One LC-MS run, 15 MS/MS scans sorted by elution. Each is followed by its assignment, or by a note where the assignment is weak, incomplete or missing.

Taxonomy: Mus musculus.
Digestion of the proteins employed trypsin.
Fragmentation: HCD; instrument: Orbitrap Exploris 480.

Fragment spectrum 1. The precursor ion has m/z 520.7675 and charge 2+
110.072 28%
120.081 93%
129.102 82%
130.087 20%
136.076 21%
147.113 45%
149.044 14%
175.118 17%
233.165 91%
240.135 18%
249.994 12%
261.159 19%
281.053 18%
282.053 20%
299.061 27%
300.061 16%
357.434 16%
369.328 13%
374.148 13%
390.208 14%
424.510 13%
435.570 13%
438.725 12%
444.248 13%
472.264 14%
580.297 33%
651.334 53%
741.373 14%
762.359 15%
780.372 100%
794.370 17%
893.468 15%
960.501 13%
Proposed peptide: FLEANGPHR (confident)
Chemical formula: C46H69N15O13
Monoisotopic mass: 1039.5199 Da
Bonds covered: 5 of 8
Peak labels:
ion	m/z
y7	780.372
immonium F	120.081
a2	233.165
y6	651.334
y5	580.297
immonium H	110.072
b2	261.159
y1	175.118
y7-H2O	762.359
y8	893.468
b3	390.208
y8-NH3²⁺	438.725

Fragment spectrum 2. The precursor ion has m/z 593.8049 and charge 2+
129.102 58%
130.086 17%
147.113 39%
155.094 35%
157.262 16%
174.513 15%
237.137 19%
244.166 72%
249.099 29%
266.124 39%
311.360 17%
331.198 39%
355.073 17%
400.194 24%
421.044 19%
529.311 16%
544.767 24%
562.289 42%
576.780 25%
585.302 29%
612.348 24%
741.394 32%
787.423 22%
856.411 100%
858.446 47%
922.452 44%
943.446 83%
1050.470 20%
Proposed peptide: RAGDVLEDSPK (confident)
Chemical formula: C49H83N15O19
Monoisotopic mass: 1185.5990 Da
Bonds covered: 6 of 10
Peak labels:
ion	m/z
b8	856.411
b9	943.446
y2	244.166
y1-H2O	129.102
y3	331.198
y1	147.113
b7	741.394
b6	612.348
b4	400.194
y7	787.423
y1-NH3	130.086

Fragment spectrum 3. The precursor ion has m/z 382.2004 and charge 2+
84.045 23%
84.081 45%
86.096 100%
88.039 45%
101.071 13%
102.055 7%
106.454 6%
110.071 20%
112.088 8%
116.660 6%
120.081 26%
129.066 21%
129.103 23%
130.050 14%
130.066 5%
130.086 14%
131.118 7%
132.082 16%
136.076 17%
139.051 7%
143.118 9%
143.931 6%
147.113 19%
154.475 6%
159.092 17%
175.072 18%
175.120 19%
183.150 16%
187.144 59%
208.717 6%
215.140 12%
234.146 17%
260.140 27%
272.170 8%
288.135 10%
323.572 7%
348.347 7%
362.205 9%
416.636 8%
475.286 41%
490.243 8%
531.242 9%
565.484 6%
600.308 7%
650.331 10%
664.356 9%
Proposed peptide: SSGGLQSK (confident)
Chemical formula: C30H54N10O13
Monoisotopic mass: 762.3872 Da
Bonds covered: 5 of 7
Peak labels:
ion	m/z
immonium L/I	86.096
immonium K-NH3	84.081
y4	475.286
immonium Q-NH3	84.045
y1-H2O	129.103
y1	147.113
b2	175.072
y2	234.146
y1-NH3	130.086
immonium Q	101.071
y3	362.205

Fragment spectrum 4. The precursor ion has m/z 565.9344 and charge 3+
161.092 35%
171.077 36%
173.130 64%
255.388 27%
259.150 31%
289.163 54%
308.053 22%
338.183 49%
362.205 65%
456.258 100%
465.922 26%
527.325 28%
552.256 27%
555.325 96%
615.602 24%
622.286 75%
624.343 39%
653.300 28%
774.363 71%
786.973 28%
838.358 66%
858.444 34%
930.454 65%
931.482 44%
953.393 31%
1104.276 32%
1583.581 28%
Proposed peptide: RDALVSTDSEMEAGSK (probable)
Chemical formula: C67H114N20O29S
Monoisotopic mass: 1694.7781 Da
Bonds covered: 6 of 15
Peak labels:
ion	m/z
b4	456.258
b5	555.325
y6	622.286
y8	838.358
y4	362.205
b6-H2O	624.343
b8	858.444
y9	953.393

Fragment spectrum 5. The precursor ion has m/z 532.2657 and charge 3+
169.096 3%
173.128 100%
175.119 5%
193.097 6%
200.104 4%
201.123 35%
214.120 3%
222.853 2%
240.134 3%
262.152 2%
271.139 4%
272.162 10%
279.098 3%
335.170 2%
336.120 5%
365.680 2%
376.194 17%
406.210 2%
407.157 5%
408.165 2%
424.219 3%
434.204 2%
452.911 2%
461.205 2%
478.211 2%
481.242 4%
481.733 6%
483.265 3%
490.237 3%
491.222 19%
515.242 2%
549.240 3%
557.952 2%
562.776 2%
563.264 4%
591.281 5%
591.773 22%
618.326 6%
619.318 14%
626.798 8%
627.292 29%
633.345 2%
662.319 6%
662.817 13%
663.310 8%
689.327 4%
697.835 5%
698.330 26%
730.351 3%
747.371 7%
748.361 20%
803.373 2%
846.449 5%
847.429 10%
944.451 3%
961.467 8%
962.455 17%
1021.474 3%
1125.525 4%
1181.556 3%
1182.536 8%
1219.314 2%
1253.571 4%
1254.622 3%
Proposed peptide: SLAAAGYDVEKNNSR (confident)
Chemical formula: C66H107N21O25
Monoisotopic mass: 1593.7747 Da
Bonds covered: 13 of 14
Peak labels:
ion	m/z
a2	173.128
b2	201.123
y3	376.194
b3	272.162
y8	961.467
y11²⁺	626.798
y6	747.371
y12²⁺	662.319
y5	618.326
int AGYD	407.157
y13²⁺	697.835
y1	175.119
y7	846.449
y10²⁺	591.281
int GYD	336.120
y13-NH3²⁺	689.327
int AAAG	271.139
int AAG	200.104
y8²⁺	481.242
y8-NH3	944.451
y10	1181.556
int YD	279.098
int AAA	214.120
y4	490.237
y6-NH3	730.351
y9²⁺	562.776
y6-NH3²⁺	365.680
y2	262.152

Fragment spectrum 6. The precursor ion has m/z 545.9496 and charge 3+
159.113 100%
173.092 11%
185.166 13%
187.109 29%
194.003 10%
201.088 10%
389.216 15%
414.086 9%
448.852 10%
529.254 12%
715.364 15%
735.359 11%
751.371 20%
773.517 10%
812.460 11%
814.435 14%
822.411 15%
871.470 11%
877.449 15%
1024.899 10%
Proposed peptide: SVAEKEAVANFTNQK (probable)
Chemical formula: C70H114N20O25
Monoisotopic mass: 1634.8264 Da
Bonds covered: 5 of 14
Peak labels:
ion	m/z
a2	159.113
b2	187.109
y6	751.371
y3	389.216
y7	822.411
b7	715.364
b8	814.435
int AE-CO	173.092
int AE	201.088

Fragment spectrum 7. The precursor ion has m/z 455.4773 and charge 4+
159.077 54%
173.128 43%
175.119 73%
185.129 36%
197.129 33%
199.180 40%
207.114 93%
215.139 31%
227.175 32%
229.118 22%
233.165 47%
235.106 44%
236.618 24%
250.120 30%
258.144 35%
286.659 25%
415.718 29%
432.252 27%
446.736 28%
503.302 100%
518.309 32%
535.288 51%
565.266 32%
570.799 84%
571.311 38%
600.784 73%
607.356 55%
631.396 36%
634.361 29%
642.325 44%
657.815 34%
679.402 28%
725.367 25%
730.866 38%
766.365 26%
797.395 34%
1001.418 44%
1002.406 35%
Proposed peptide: GTLSFIAKDDEGATHEK (probable)
Chemical formula: C78H123N21O29
Monoisotopic mass: 1817.8796 Da
Bonds covered: 7 of 16
Peak labels:
ion	m/z
y3²⁺	207.114
y11²⁺	600.784
b2	159.077
y6	642.325
y9	1001.418
y13²⁺	730.866
y2-H2O	258.144
y10²⁺	565.266

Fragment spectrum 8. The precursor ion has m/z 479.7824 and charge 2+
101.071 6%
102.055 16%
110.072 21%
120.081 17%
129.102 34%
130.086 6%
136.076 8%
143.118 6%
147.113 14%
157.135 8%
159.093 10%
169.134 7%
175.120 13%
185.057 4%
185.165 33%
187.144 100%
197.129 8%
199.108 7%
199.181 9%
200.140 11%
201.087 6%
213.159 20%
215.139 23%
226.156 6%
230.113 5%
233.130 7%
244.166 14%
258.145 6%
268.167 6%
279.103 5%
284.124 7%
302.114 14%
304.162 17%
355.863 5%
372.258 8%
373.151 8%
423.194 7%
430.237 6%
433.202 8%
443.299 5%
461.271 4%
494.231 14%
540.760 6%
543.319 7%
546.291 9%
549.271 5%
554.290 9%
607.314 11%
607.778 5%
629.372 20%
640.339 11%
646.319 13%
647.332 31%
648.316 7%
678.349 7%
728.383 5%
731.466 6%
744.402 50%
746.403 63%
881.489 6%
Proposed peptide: LVVTIEER (confident)
Chemical formula: C42H75N11O14
Monoisotopic mass: 957.5495 Da
Bonds covered: 6 of 7
Peak labels:
ion	m/z
y6	746.403
a2	185.165
y5	647.332
b2	213.159
y2	304.162
immonium E	102.055
y1	175.120
y4	546.291
y3	433.202
y6-H2O	728.383

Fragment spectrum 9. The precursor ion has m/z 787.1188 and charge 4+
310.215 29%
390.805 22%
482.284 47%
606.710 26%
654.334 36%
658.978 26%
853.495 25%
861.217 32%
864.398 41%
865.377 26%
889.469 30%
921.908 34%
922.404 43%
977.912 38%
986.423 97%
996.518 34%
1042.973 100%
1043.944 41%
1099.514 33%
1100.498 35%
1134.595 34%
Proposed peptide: LTLTSDESTLIEDGNGRSDGSLDDGDGIHR (possible)
Peak labels:
ion	m/z
y20²⁺	1042.973
y19²⁺	986.423
y4	482.284
y18²⁺ isotope	922.404
y17²⁺	864.398
y19-NH3²⁺	977.912
y6	654.334
y18²⁺	921.908
y21²⁺	1099.514
b3-H2O	310.215

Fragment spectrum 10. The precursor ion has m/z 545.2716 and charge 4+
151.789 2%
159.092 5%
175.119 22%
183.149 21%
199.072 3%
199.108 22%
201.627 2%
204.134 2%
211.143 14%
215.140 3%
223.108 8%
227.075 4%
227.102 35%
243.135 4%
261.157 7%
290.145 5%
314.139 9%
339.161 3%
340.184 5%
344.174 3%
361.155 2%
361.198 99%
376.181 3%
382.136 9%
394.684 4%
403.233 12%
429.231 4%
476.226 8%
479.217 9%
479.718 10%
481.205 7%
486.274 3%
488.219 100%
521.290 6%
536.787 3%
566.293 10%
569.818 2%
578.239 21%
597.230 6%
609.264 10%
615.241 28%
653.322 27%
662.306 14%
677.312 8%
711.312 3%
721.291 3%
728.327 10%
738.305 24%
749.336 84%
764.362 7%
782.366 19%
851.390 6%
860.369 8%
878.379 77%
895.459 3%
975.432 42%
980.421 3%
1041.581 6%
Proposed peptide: TKEIFTHLAPFSEVSDDGGK (probable)
Chemical formula: C97H148N24O33
Monoisotopic mass: 2177.0641 Da
Bonds covered: 8 of 19
Peak labels:
ion	m/z
y6	578.239
y7	677.312
y3	261.157
b9	1041.581
b9²⁺	521.290
b7²⁺	429.231
y4	376.181
y7²⁺	339.161
b10²⁺	569.818
y2	204.134

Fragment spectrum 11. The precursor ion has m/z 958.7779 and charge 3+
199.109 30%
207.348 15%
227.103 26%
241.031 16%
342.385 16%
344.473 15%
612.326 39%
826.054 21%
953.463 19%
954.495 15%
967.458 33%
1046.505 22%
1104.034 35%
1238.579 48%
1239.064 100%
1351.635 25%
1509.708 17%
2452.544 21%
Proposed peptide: ATPEPGDDGEPGRSGLELEPEEPPGWR (probable)
Chemical formula: C123H184N34O46
Monoisotopic mass: 2873.3104 Da
Bonds covered: 7 of 26
Peak labels:
ion	m/z
y23²⁺	1238.579
y5	612.326
y20²⁺	1104.034
y8	967.458
int TP	199.109
int PE	227.103
y25²⁺	1351.635
y19²⁺	1046.505
y17²⁺	953.463

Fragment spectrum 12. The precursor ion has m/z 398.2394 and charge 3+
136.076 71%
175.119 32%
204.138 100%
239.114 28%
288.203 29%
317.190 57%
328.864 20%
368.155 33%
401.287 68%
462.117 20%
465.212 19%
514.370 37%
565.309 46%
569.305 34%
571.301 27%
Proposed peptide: THEPLTLLLR (confident)
Chemical formula: C54H93N15O15
Monoisotopic mass: 1191.6976 Da
Bonds covered: 7 of 9
Peak labels:
ion	m/z
y3	401.287
y4	514.370
b3	368.155
y1	175.119
y2	288.203
b2	239.114
b4	465.212

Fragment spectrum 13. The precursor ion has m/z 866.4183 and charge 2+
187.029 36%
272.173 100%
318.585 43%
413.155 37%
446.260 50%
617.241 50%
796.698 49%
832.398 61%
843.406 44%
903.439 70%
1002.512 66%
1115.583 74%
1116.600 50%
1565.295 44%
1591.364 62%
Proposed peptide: DSEADVLVAGEAELEGK (probable)
Chemical formula: C72H118N18O31
Monoisotopic mass: 1730.8210 Da
Bonds covered: 5 of 16
Peak labels:
ion	m/z
y11	1115.583
y9	903.439
y10	1002.512
y8	832.398
y4	446.260
b6	617.241

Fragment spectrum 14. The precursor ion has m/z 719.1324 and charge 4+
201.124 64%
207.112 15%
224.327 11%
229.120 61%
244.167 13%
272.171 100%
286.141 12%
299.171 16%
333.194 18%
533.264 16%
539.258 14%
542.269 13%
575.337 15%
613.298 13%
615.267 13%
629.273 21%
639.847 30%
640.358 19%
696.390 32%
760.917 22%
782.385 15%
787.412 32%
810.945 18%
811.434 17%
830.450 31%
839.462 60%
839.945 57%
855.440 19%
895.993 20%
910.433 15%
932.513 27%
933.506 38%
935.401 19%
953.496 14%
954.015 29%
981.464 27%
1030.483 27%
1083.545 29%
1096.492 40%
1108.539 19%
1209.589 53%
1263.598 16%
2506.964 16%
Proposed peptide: LQGLQEEGLDLGTQIEAVRPLAHGNSK (probable)
Chemical formula: C123H205N37O42
Monoisotopic mass: 2872.5043 Da
Bonds covered: 10 of 26
Peak labels:
ion	m/z
y16²⁺	839.462
y13²⁺	696.390
y16-H2O²⁺	830.450
y12²⁺	639.847
b10	1083.545
y17²⁺	895.993
y15²⁺	810.945
b3	299.171
y11²⁺	575.337
y18²⁺	953.496
y6	613.298
y5	542.269
int GLD	286.141

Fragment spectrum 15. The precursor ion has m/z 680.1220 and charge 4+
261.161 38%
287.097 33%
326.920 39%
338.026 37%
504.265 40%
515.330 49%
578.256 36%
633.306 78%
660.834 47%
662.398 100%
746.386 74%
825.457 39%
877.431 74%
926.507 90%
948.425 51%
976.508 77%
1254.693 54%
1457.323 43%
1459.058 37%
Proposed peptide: IFEYDRATLNLKDLVTYFLNLR (possible)
Peak labels:
ion	m/z
y5	662.398
y7	926.507
y4	515.330
y6	825.457
b2	261.161